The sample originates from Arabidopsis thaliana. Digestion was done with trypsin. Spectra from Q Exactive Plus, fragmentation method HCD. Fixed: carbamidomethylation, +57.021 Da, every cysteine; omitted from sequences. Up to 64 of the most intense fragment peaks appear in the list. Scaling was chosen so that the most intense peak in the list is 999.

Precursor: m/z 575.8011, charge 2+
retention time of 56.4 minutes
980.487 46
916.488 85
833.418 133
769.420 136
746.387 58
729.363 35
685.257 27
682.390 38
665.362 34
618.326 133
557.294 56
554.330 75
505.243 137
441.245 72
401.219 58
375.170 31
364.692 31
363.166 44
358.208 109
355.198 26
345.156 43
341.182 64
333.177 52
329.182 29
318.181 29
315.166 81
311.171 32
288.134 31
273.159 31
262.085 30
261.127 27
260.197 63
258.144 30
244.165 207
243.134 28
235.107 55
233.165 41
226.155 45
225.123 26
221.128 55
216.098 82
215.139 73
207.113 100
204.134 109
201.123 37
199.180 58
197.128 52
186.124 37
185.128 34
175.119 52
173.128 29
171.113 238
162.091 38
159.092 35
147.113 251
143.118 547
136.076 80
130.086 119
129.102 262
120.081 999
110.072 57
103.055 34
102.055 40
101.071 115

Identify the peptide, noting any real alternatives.
AVFSQIM[+15.9949]NPK
How sure: firm

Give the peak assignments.
immonium Q 101.07
immonium F 120.08
y1-H2O 129.10
y1-NH3 130.09
a2 143.12
y1 147.11
b2 171.11
internal-FS-CO 207.11
internal-SQ 216.10
y2-H2O 226.16
internal-FS 235.11
y2 244.17
internal-IM[+15.9949] 261.13
internal-M[+15.9949]N 262.09
internal-SQI-H2O 311.17
b3 318.18
internal-SQI 329.18
y3-NH3 341.18
internal-FSQ-H2O 345.16
y3 358.21
internal-FSQ 363.17
internal-IM[+15.9949]N 375.17
y4-CH4SO 441.25
y4 505.24
y5-CH4SO 554.33
y5 618.33
y6-CH4SO 682.39
y6-NH3 729.36
y6 746.39
y7-CH4SO 769.42
y7 833.42
y8-CH4SO 916.49
y8 980.49